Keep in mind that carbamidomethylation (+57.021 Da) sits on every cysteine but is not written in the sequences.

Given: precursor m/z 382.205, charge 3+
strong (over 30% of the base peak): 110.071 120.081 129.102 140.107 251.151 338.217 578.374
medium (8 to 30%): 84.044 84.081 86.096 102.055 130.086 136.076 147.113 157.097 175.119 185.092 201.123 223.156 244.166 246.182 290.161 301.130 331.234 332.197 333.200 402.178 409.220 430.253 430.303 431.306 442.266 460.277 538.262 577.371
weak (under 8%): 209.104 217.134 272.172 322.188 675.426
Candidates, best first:
1. HLTGEFEK[+56.0262]K (90%)
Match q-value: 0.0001; Taxon: Homo sapiens; Precursor neutral mass: 1143.593 Da; Residues the ladder does not order: H1-L2, T3-G4
Peak annotations: 84.044 (imm. E-H2O), 84.081 (imm. K-NH3), 86.096 (imm. L/I), 102.055 (imm. E), 110.071 (imm. H), 120.081 (imm. F), 129.102 (y1-H2O), 130.086 (y1-NH3), 147.113 (y1), 223.156 (a2), 251.151 (b2), 331.234 (y2), 409.220 (b4), 442.266 (y3-H2O), 460.277 (y3), 538.262 (b5)

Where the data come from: Organisms in this study: Escherichia coli and Homo sapiens. Experimental condition: strain: A549; material: cells; treatment: 4% formaldehyde fixation; dose: 1 mM labeling reagent; time: 30 min labeling; medium: Ham's F-12K with 10% FBS. Peptides were produced with trypsin as the protease. Precursors were fragmented using HCD; instrument: Orbitrap Eclipse.